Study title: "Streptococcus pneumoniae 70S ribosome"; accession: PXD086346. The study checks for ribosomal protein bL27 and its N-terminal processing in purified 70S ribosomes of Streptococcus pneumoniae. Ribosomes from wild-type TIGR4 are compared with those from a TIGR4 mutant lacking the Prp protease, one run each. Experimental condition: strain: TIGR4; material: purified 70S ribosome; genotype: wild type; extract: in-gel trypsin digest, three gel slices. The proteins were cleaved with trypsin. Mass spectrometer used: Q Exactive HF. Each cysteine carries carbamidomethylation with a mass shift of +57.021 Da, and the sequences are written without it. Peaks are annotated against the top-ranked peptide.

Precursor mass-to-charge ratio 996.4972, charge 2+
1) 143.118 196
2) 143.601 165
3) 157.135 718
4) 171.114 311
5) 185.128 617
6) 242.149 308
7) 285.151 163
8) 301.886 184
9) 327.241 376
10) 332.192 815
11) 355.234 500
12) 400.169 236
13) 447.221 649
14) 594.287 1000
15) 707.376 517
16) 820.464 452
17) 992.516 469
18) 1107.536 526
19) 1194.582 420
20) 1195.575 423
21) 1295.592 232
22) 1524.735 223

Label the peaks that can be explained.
{"y3": 332.192, "y4": 447.221, "y5": 594.287, "y6": 707.376, "y7": 820.464, "y9": 992.516, "y10": 1107.536, "y11": 1194.582, "y12": 1295.592, "b2": 185.128, "b4": 355.234, "a2": 157.135, "a4": 327.241, "int IG-28": 143.118, "int IG": 171.114, "y11 iso1": 1195.575}

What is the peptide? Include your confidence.
AIIGLNDTSN(+0.98)GDIIFDGQK
Posterior probability: 98%

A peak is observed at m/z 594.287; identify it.
m/z 594.287 is labelled y5, which refers to the last 5 residues (FDGQK), charge 1+.

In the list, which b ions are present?
b2 and b4.

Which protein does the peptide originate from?
Oligopeptide transport ATP-binding protein AmiF (amiF, P18766), residues 54 to 72.

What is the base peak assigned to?
m/z 594.287 corresponds to y5, i.e. the last 5 residues (FDGQK), charge 1+.